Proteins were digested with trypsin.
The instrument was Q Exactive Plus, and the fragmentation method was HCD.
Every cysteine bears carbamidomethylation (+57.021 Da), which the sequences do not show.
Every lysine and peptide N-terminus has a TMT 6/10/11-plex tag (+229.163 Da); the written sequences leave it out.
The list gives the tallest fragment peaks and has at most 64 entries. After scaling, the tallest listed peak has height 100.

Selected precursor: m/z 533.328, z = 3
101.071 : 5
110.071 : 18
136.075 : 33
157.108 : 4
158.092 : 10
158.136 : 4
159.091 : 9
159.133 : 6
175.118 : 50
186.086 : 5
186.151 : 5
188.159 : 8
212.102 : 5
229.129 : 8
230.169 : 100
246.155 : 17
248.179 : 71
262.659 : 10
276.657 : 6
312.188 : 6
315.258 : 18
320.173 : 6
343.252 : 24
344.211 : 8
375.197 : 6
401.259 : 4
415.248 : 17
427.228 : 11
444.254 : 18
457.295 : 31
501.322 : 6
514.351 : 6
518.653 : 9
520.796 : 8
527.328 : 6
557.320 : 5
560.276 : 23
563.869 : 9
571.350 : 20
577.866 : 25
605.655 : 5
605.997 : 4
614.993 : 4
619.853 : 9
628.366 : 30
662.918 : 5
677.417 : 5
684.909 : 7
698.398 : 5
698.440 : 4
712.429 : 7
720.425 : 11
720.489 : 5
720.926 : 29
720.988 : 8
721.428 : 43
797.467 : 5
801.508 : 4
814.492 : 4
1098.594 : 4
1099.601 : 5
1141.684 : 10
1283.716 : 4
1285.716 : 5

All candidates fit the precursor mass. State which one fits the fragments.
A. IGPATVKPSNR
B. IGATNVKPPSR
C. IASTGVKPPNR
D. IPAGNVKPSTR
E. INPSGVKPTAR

E = INPSGVKPTAR. Looking at matched b and y ions, we get 4 for A, 4 for B, 5 for C, 4 for D and 14 for E.

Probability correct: 0.99
Ions assigned: 175.12 (y1), 246.16 (y2), 444.25 (y4), 801.51 (y5), 401.26 (y5^2), 1141.68 (y9), 571.35 (y9^2), 628.37 (y10^2), 343.25 (b1), 457.30 (b2), 698.40 (b5), 797.47 (b6), 577.87 (b7^2), 712.43 (b10^2), 157.11 (y1-H2O), 158.09 (y1-NH3), 229.13 (y2-NH3), 427.23 (y4-NH3), 619.85 (y10-NH3^2), 315.26 (a1), 527.33 (precursor-H2O^3), 514.35 (GVK internal), 698.44 (PSGVK internal), 230.17 (cleaved tag)